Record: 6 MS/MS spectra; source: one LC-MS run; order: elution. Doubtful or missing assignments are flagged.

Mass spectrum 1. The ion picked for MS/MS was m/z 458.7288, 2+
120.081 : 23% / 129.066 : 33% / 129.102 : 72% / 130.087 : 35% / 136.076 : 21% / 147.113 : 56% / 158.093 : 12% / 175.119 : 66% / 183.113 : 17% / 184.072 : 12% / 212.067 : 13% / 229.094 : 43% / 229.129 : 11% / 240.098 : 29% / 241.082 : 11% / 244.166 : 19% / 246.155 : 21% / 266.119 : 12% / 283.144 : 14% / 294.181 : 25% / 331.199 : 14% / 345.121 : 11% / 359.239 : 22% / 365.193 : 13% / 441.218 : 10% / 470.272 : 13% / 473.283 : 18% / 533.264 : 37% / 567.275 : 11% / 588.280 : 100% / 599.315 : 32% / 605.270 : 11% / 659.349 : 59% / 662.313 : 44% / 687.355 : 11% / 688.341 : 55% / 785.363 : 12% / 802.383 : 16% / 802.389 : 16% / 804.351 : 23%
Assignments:
ion	m/z
y1 +R	175.12
y2 +A	246.16
y3 +L	359.24
y4 +N	473.28
y6 +GQ[Deamidated]	659.35
y1-NH3	158.09
y2-NH3	229.13
b2-H2O	240.10
b2-NH3	241.08
Top candidate: EQGQ[Deamidated]NLAR [0.95]
Mods: deamidation on Q4
Formula: C36H61N13O15
Theoretical neutral mass: 915.4410 Da
Explained intensity: 23%
Cleavages seen: 5 of 7

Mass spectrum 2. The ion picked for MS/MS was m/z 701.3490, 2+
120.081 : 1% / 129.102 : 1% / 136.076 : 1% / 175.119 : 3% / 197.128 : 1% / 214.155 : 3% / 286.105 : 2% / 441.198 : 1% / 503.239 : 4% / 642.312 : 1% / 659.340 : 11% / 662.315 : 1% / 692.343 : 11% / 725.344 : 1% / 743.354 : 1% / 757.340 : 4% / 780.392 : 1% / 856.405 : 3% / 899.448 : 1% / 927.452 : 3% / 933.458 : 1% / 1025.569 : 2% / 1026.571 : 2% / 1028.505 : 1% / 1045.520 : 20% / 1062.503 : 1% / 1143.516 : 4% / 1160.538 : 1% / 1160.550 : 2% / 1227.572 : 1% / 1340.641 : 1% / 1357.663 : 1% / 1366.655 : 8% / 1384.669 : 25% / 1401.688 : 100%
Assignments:
ion	m/z
y1 +R	175.12
y4 +PC[Carbamidomethyl]A	503.24
y5 +R	659.34
y9	1045.52
y10 +D	1160.55
b7	743.35
b8 +R	899.45
b11 +PC[Carbamidomethyl]A	1227.57
y5-NH3	642.31
y6-NH3	757.34
y7-NH3	856.41
y8-NH3	927.45
y10-NH3	1143.52
b4-NH3	441.20
b7-H2O	725.34
a2	214.16
parent-H2O^2	692.34
parent	1401.69
Top candidate: QLDTAVDRPC[Carbamidomethyl]AR [0.90]
Mods: carbamidomethylation on C10
Formula: C56H96N20O20S
Theoretical neutral mass: 1400.6830 Da
Explained intensity: 77%
Cleavages seen: 5 of 11
Protein match: Laminin subunit alpha-5 (LAMA5, O15230)

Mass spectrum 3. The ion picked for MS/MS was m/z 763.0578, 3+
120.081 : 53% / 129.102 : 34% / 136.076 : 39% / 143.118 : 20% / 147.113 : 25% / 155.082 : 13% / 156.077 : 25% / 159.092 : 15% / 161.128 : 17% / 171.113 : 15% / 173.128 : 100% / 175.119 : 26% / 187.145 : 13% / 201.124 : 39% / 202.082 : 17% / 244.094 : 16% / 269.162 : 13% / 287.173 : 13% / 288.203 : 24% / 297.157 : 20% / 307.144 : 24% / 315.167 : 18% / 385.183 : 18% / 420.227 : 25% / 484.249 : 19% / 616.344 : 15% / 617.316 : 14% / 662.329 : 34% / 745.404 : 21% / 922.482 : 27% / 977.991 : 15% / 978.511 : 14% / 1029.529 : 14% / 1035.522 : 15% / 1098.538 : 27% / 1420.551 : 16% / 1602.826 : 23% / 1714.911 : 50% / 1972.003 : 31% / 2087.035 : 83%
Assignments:
ion	m/z
y1 +K	147.11
y14	1714.91
y15^2 +E	922.48
y16 +Q	1972.00
y17 +D	2087.04
b2 +SL	201.12
y1-H2O	129.10
y16-NH3^2	977.99
a2	173.13
int. DQ	244.09
immonium F	120.08
Top candidate: SLDQEIARPLENE[Methyl]NQEFLK [0.15]; or SLDQEIARPLENENQE[Methyl]FLK [0.15]; or SLDQEIARPLENENQEFLK[Methyl] [0.05]
Localization is not certain.

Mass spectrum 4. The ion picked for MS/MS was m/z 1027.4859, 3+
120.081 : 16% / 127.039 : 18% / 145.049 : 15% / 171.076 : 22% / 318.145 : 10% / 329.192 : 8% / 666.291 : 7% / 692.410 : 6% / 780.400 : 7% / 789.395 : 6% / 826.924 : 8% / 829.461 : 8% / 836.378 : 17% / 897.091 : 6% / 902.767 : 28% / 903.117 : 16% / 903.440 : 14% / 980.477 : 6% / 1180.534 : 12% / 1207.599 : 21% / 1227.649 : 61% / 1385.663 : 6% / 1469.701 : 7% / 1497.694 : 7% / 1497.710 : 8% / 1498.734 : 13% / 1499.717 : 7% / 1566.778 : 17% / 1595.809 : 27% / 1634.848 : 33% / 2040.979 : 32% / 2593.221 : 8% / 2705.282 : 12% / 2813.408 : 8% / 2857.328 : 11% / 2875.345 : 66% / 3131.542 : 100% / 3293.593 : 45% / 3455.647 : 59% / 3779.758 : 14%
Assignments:
ion	m/z
y6	692.41
y7 +H	829.46
y11	1227.65
y15	1595.81
y16^2 +G	826.92
y20	2040.98
y26	2593.22
b3 +GFP[Oxidation]	318.15
y16-H2O	1634.85
immonium F	120.08
Top candidate: GFP[Oxidation]GP[Oxidation]P[Oxidation]GPDGLP[Oxidation]GSMGPP[Oxidation]GTPSVDHGFLVTR [0.35]

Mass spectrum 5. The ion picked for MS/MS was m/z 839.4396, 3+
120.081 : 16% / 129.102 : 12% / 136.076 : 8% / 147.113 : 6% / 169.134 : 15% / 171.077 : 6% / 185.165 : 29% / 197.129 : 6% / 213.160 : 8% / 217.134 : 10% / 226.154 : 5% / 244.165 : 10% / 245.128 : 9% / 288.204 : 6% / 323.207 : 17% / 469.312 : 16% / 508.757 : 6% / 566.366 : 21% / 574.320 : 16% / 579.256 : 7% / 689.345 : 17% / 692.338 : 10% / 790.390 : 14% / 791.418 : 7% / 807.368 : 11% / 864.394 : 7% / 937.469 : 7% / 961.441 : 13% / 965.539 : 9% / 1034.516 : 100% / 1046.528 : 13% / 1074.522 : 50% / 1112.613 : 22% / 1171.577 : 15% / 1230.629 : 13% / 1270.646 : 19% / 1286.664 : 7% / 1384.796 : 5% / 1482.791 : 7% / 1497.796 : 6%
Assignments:
ion	m/z
y1 +K	147.11
y5	574.32
y6 +N[Deamidated]	689.35
y7 +T	790.39
y8 +F	937.47
y9 +P	1034.52
y11 +PV	1230.63
y14 +GPL	1497.80
b2 +VI	213.16
b7	791.42
b12	1286.66
b14 +PV	1482.79
y1-H2O	129.10
y9-H2O^2	508.76
a2	185.17
int. PV-CO	169.13
int. PV	197.13
int. PF-CO	217.13
int. PF	245.13
int. PSQEH	579.26
int. PSQEHL	692.34
immonium F	120.08
Top candidate: VIPSQEHLN[Deamidated]GPLPVPFTN[Deamidated]GEIQK [0.85]
Mods: deamidation on N9 and deamidation on N18
Formula: C114H178N28O36
Theoretical neutral mass: 2515.2959 Da
Explained intensity: 56%
Cleavages seen: 10 of 22
Protein match: Na(+)/H(+) exchange regulatory cofactor NHE-RF1 (NHERF1, O14745)

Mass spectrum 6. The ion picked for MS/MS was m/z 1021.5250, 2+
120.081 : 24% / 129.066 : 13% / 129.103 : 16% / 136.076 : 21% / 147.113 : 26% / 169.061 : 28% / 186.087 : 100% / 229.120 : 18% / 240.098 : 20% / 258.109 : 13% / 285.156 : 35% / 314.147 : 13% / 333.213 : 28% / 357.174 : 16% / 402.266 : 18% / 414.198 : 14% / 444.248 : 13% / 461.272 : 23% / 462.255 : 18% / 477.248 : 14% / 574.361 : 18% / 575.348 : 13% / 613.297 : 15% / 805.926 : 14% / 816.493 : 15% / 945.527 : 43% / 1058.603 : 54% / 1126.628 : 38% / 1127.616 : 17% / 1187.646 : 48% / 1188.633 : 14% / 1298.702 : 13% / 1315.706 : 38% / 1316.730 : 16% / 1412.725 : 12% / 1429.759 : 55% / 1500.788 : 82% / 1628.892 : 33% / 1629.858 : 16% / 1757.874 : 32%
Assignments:
ion	m/z
y1 +K	147.11
y3 +SV	333.21
y4 +Q	461.27
y5 +I	574.36
y7 +EL	816.49
y8 +Q[Deamidated]	945.53
y9 +L	1058.60
y10 +E	1187.65
y11 +Q	1315.71
y12 +N	1429.76
y13 +A	1500.79
y15 +EQ	1757.87
b2 +GQ	186.09
b3 +V	285.16
b4 +E	414.20
b6 +QA	613.30
y1-H2O	129.10
y4-NH3	444.25
y11-NH3	1298.70
y12-NH3	1412.73
y14-H2O^2	805.93
b2-NH3	169.06
int. VE	229.12
int. EQ-H2O	240.10
int. EQ	258.11
int. QAN	314.15
int. QVE	357.17
Top candidate: GQVEQANQELQ[Deamidated]ELIQSVK [0.95]
Mods: deamidation on Q11
Formula: C86H144N24O33
Theoretical neutral mass: 2041.0328 Da
Explained intensity: 76%
Cleavages seen: 14 of 17
Protein match: Laminin subunit beta-2 (LAMB2, P55268)

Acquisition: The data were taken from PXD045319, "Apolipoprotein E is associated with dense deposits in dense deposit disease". The sample derives from Homo sapiens. Protein cleavage by trypsin.